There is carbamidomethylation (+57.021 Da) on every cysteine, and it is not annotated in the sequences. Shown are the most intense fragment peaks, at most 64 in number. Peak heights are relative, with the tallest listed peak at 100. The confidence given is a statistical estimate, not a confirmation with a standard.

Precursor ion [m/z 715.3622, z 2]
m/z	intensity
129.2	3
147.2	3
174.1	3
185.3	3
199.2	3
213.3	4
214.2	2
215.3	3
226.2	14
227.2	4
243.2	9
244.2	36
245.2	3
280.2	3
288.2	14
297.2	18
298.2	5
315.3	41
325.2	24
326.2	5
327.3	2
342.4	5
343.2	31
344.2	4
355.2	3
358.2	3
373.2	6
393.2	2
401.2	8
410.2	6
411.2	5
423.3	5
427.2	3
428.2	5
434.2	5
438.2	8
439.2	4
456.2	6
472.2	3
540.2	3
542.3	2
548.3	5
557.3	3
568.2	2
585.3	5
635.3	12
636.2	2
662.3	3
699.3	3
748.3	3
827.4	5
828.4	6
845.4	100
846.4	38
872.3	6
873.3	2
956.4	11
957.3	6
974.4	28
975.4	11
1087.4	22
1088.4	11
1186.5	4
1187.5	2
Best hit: ENVLEPLSNGTEK
Confidence: very high
Modifications: none | Chemical formula: C60H100N16O24 | Calculated mass: 1428.7096 Da | Mass error: +0.1 ppm | Bonds covered: 9 of 12 | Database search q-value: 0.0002 | Protein: DNA topoisomerase 2 (Top2, P15348) | Protein positions: 917-929 | Protein's organism: Drosophila melanogaster | Order not shown by the fragments: E1-N2, G10-E12
Labelled peaks: y1 147.2; b2-H2O 226.2; b2 244.2; a3 315.3; b3-H2O 325.2; b3 343.2; y8²⁺ 423.3; a4 428.2; y4 434.2; b4-H2O 438.2; b4 456.2; y5 548.3; a5 557.3; b5-NH3 568.2; b5 585.3; y6 635.3; y6 iso1 636.2; y7 748.3; y8-H2O 827.4; y8-NH3 828.4; y8 845.4; y8 iso1 846.4; y9-H2O 956.4; y9 974.4; y9 iso1 975.4; y10 1087.4; y10 iso1 1088.4; y11 1186.5; y11 iso1 1187.5

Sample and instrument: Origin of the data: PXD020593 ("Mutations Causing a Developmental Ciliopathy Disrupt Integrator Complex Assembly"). The study's record names Drosophila melanogaster and Homo sapiens. The digestion used trypsin. Mass spectrometer used: Orbitrap Fusion. MS2 resolution: low (0.5 m/z tolerance).